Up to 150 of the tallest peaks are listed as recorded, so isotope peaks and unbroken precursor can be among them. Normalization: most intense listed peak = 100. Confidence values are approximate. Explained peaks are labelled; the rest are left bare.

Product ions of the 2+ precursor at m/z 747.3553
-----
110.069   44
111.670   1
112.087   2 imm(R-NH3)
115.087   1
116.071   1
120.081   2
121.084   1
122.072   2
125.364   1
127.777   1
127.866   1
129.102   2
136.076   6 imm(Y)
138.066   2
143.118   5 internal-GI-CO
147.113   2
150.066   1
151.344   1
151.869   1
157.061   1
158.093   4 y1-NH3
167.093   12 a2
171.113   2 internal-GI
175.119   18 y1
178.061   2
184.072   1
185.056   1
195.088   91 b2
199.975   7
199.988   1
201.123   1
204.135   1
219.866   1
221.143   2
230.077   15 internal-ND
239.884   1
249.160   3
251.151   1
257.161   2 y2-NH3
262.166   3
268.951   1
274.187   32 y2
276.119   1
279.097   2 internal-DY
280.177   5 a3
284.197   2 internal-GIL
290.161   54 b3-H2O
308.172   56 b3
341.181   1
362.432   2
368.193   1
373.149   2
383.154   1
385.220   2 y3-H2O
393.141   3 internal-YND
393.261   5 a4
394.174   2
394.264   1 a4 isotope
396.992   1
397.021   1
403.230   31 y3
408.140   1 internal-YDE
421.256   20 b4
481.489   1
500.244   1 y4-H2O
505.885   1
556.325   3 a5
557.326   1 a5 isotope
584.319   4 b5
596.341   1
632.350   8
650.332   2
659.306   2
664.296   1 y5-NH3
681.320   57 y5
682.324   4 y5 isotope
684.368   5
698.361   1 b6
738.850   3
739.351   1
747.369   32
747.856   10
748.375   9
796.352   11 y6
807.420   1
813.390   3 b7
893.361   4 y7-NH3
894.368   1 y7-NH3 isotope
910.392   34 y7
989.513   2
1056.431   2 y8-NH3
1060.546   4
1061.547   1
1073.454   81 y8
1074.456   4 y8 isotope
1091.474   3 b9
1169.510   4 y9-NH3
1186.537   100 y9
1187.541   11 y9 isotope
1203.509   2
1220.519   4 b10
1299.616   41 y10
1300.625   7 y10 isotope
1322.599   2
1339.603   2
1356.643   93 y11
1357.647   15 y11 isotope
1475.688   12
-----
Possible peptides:
1. HGILYNDYDEVR 0.99
Calculated mass: 1492.6947 Da
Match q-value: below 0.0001
Neutral mass: 1492.696 Da
Order taken from the database: Y8-D9

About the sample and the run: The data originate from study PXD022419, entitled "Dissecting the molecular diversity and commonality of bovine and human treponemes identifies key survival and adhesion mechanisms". Conditions of this sample: organism: Treponema phagedenis; material: cell pellet. The peptides come from proteins digested with trypsin. Spectrometer: Q Exactive.